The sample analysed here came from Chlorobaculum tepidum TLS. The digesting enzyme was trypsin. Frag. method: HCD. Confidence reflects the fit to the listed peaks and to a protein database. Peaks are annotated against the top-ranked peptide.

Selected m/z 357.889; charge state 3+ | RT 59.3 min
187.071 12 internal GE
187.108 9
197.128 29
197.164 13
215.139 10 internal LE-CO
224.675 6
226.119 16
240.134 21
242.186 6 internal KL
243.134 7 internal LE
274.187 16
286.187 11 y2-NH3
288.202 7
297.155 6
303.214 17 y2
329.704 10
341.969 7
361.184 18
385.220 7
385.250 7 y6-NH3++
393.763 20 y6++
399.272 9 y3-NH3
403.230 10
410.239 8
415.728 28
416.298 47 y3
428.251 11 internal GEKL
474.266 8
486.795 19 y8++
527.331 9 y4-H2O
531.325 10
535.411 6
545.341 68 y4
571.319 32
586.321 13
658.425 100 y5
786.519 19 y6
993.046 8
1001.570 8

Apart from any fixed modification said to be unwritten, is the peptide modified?
No, there is none to report.

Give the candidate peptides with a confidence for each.
1. VGEKLELKR	0.99

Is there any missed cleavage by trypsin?
Total missed: 2 (after K4 and K8).

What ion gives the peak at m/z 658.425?
At m/z 658.425: y5, corresponding to the last 5 residues (LELKR), charge 1+.

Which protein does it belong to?
Elongation factor Ts (tsf, Q8KBK7), residues 138 to 146.